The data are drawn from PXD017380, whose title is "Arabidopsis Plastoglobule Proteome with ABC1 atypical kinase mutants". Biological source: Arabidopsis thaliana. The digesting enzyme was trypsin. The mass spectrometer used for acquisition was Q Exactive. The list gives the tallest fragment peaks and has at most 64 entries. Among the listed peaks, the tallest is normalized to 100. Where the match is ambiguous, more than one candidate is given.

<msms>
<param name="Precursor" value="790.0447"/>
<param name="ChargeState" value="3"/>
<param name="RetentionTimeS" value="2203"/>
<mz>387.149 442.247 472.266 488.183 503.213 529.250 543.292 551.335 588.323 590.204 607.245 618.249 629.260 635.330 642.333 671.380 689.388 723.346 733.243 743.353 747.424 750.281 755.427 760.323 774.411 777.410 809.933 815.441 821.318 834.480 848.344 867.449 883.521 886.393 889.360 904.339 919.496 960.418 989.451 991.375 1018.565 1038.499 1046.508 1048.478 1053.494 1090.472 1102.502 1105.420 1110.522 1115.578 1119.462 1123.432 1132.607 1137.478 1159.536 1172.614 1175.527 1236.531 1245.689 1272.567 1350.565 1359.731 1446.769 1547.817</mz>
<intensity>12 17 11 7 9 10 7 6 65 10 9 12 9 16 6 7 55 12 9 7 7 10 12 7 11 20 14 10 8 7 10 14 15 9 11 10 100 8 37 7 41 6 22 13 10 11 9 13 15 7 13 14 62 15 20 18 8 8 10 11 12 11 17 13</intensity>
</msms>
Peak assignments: 689.39 -> y6; 919.50 -> y8; 1018.57 -> y9; 1132.61 -> y10; 1245.69 -> y11; 1359.73 -> y12; 1446.77 -> y13; 1547.82 -> y14; 774.41 -> y14 2+; 809.93 -> y15 2+; 867.45 -> y16 2+; 1046.51 -> y19 2+; 488.18 -> b4; 750.28 -> b6; 821.32 -> b7; 1123.43 -> b10; 1236.53 -> b11; 1350.57 -> b12; 671.38 -> y6-H2O; 1115.58 -> y10-NH3; 733.24 -> b6-NH3; 904.34 -> b8-H2O; 991.38 -> b9-H2O; 1105.42 -> b10-H2O; 1102.50 -> b20-H2O 2+
Proposed sequence: FED(-h2o)NFDATSNLNVMVTPTDKK
How sure: 0.85
Alternative assignments: something else (0.15)
Calculated mass: 2367.1053 Da
Error: +3.0 ppm
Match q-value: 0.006
Protein: Oxygen-evolving enhancer protein 2-1, chloroplastic (PSBP1, Q42029)
Organism: Arabidopsis thaliana
Measured neutral mass: 2367.112 Da
Residues whose order the peaks leave open: F1-E2, D3-N4, M14-V15, T16-K21